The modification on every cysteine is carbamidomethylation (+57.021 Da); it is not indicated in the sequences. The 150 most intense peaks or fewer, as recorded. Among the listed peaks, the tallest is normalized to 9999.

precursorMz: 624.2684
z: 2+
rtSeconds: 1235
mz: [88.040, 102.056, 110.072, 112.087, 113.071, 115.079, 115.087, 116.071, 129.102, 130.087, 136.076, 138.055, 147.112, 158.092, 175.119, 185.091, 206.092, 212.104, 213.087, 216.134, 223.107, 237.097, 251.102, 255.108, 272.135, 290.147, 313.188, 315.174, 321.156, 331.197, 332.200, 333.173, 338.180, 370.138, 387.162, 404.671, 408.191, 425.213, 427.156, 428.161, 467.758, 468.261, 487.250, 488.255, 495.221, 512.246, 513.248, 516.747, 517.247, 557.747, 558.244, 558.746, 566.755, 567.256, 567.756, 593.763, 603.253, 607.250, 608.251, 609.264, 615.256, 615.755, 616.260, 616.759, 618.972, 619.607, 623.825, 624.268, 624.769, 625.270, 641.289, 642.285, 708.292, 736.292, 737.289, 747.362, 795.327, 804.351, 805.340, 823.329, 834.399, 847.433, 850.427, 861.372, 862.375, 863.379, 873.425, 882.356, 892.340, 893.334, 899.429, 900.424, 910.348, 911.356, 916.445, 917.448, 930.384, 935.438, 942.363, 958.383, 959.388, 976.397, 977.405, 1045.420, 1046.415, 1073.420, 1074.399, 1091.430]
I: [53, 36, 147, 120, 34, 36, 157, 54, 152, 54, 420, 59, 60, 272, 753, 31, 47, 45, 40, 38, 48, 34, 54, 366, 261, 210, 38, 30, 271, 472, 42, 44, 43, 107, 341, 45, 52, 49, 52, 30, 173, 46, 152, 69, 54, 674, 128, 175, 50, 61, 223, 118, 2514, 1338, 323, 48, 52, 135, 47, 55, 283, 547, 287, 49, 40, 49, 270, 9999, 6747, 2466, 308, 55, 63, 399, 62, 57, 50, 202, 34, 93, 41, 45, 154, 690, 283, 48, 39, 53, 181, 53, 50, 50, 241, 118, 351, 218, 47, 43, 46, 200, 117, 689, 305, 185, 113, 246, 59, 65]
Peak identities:
y1 +R	175.12
y2 +Y	338.18
y3 +S	425.21
y4 +S	512.25
y5 +E	641.29
y6 +Y	804.35
y7 +G	861.37
y8 +D	976.40
y9 2+ +R	566.76
b2 +DR	272.14
b3 +D	387.16
b5 +GY	607.25
b6 +E	736.29
b7 +S	823.33
b8 +S	910.35
b9 +Y	1073.42
y1-NH3	158.09
y2-NH3	321.16
y3-NH3	408.19
y4-NH3	495.22
y8-H2O	958.38
y9-H2O 2+	557.75
y9-NH3 2+	558.24
b2-NH3	255.11
b3-NH3	370.14
b4-NH3	427.16
b8-H2O	892.34
a1	88.04
a6	708.29
a7	795.33
a8	882.36
a9	1045.42
parent-H2O 2+	615.26
parent-NH3 2+	615.76
parent 2+	624.27
SY-CO internal	223.11
SY internal	251.10
Imm-E	102.06
Imm-R-NH3	112.09
Imm-Y	136.08
b4-NH3 iso1	428.16
y4 iso1	513.25
y9-NH3 2+ iso1	558.75
y9 2+ iso1	567.26
y9 2+ iso2	567.76
b5 iso1	608.25
parent-NH3 2+ iso1	616.26
parent-NH3 2+ iso2	616.76
parent 2+ iso1	624.77
parent 2+ iso2	625.27
y7 iso1	862.38
y7 iso2	863.38
b8 iso1	911.36
y8-H2O iso1	959.39
y8 iso1	977.41
a9 iso1	1046.42
Best hit: DRDGYESSYR
Match probability: 0.99
Next best: none in contention
PTMs: none
Theoretical neutral mass: 1246.5214 Da
Error: +0.6 ppm
Bond coverage: 9 of 9
Source protein: E3 ubiquitin-protein ligase Topors (TOPORS, Q9NS56)
Protein positions: 712-721
Taxon: Homo sapiens
Measured neutral mass: 1246.522 Da
Residues the ladder does not order: none

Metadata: The sample material stems from Homo sapiens. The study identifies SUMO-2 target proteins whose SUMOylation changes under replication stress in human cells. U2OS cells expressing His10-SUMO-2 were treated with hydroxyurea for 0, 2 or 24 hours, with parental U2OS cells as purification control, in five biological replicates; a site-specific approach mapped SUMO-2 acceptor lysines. Experimental condition: strain: U2OS; treatment: hydroxyurea; time: 24 h; extract: His10-SUMO-2 conjugate purification (denaturing). Peptides were generated by digestion with trypsin. For these spectra the fragmentation method was HCD.